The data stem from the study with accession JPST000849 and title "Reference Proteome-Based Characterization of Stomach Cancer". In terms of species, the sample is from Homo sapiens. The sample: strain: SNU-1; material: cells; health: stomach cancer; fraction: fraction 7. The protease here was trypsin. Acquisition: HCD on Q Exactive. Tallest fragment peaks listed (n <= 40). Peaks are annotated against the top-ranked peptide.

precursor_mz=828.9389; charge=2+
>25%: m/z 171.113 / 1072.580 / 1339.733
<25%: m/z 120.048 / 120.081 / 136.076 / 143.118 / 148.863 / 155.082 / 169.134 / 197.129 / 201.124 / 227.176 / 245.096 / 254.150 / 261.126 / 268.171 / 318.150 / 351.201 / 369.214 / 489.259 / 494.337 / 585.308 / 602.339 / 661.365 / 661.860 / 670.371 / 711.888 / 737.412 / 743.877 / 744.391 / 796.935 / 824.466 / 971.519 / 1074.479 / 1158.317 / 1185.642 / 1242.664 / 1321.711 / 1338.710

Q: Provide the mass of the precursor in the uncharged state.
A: The m/z less the proton mass (1.00728), all multiplied by 2, is 1655.863 Da.

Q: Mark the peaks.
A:
| m/z | ion |
|---|---|
| 1339.733 | y12 |
| 1072.580 | y9 |
| 171.113 | b2 |
| 971.519 | y8 |
| 670.371 | y12^2 |
| 318.150 | b3 |
| 824.466 | y7 |
| 155.082 | int PG |
| 143.118 | a2 |
| 796.935 | parent-CH4SO^2 |
| 268.171 | y2 |
| 1242.664 | y11 |
| 1185.642 | y10 |
| 254.150 | b3-CH4SO |
| 351.201 | b4-CH4SO |
| 494.337 | y4 |
| 585.308 | b6 |
| 245.096 | int M[Oxidation]P |
| 737.412 | y6 |
| 711.888 | y13-CH4SO^2 |
| 1321.711 | y12-H2O |
| 661.860 | y12-NH3^2 |
| 120.081 | F immonium |
| 743.877 | y13^2 |
| 227.176 | int LI |
| 201.124 | int IS |
| 369.214 | int PGLT |
| 661.365 | y12-H2O^2 |
| 261.126 | int LM[Oxidation] |

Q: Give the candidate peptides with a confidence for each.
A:
* GLM[Oxidation]PGLTFSNELISR[Label:13C(6)] (0.99)

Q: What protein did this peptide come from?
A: Ribonucleoside-diphosphate reductase subunit M2 B (RRM2B, Q7LG56), residues 212 to 226 (not unique: other genes encoding it, 1).

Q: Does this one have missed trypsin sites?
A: Missed cleavages: none.